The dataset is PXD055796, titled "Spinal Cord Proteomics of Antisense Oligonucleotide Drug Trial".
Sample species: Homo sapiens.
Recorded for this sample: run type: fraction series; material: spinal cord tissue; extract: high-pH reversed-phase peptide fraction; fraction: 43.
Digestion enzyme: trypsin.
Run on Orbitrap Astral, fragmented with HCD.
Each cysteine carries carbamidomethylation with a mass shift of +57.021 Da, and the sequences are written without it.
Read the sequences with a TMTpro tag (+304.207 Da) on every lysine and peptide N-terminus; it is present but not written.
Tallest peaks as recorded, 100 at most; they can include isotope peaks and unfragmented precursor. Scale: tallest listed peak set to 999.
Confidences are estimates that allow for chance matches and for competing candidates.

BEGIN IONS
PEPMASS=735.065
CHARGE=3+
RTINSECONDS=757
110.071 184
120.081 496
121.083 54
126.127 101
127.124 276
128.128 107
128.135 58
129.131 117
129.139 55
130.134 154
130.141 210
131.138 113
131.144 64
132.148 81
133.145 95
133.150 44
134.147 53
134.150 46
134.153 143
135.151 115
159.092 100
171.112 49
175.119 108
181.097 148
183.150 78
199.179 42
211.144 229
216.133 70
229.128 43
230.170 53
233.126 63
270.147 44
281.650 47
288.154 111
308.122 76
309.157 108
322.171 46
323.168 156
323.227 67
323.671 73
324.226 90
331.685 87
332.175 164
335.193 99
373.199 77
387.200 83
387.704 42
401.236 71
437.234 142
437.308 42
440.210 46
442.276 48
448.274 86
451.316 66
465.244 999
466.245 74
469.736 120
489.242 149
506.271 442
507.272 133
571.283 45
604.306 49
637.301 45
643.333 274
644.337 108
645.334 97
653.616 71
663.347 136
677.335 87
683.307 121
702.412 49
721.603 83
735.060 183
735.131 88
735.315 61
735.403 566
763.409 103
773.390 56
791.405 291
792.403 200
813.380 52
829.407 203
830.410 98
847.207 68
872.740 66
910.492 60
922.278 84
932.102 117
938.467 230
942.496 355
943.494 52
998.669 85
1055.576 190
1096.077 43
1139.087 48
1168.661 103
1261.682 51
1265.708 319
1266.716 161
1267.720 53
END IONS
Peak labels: 175.12: y1; 506.27: y4; 643.33: y5; 322.17: y5^2+; 829.41: y6; 942.50: y7; 1055.58: y8; 1168.66: y9; 1265.71: y10; 465.24: b1; 663.35: b3; 791.41: b4; 938.47: b5; 1261.68: b8; 229.13: y2-NH3; 489.24: y4-NH3; 773.39: b4-H2O; 763.41: a4; 735.06: parent^3+; 183.15: internal PL-CO; 211.14: internal PL; 324.23: internal PLI; 437.31: internal PLIL; 571.28: internal PTQFP; 110.07: immonium H; 120.08: immonium F; 159.09: immonium W; 126.13: tag reporter; 127.12: tag reporter; 128.13: tag reporter; 128.14: tag reporter; 129.13: tag reporter; 129.14: tag reporter; 130.13: tag reporter; 130.14: tag reporter; 131.14: tag reporter; 131.14: tag reporter; 132.15: tag reporter; 133.15: tag reporter; 133.15: tag reporter; 134.15: tag reporter; 134.15: tag reporter; 134.15: tag reporter; 135.15: tag reporter; 121.08: immonium F M+1; 466.25: b1 M+1; 507.27: y4 M+1; 644.34: y5 M+1; 792.40: b4 M+1; 830.41: y6 M+1; 943.49: y7 M+1; 1266.72: y10 M+1; 1267.72: y10 M+2
Top candidate: CPTQFPLILWHPYAR
Conf.: 0.99
Mods: only the fixed ones | Calculated mass: 2202.1733 Da | Explained intensity: 67% | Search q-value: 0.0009 | Protein's organism: Homo sapiens | Precursor neutral mass: 2202.173 Da | Residues whose order the peaks leave open: P2-T3, P12-A14